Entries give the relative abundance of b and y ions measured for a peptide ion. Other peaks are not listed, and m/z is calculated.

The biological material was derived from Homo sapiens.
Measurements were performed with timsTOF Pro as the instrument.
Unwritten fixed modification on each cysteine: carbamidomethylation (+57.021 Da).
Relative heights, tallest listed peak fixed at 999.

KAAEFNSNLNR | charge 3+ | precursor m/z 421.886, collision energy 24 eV
289.16	754	y2
402.25	519	y3
516.29	676	y4
547.29	725	b5
603.32	999	y5
661.33	490	b6
748.36	500	b7

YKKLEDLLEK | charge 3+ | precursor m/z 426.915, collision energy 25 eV
309.18	380	y5++
389.21	875	b6++
389.24	163	y3
494.29	999	y8++
502.32	155	y4
533.34	294	b4
558.34	380	y9++
617.35	635	y5
662.39	728	b5
746.39	983	y6
777.41	899	b6
859.48	604	y7
890.50	356	b7
987.57	465	y8

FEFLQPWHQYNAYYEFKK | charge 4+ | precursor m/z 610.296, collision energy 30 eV
276.16	999	y4++
424.19	999	b3
551.32	612	y4
688.82	666	b10++
714.38	644	y5
887.42	741	y13++
1062.53	559	y8

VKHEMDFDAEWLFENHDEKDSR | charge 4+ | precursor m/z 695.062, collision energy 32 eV
262.15	137	y2
365.23	172	b3
370.67	124	b6++
377.18	174	y3
443.70	200	y7++
444.21	268	b7++
494.27	152	b4
500.73	479	y8++
501.72	222	b8++
505.27	161	y4
537.24	168	b9++
565.25	218	y9++
601.76	440	b10++
625.31	85	b5
634.32	172	y5
638.78	999	y10++
694.80	218	b11++
695.32	350	y11++
740.34	387	b6
749.34	257	y6
751.34	144	b12++
788.36	261	y12++
852.88	170	y13++
886.40	209	y7
887.41	148	b7
888.40	146	y14++
889.40	131	b14++
945.92	141	y15++
946.42	20	b15++
1000.44	78	y8
1002.43	226	b8
1073.47	183	b9
1076.96	113	y17++
1129.49	98	y9
1142.48	91	y18++
1202.51	135	b10
1258.54	28	b20++
1501.68	107	b12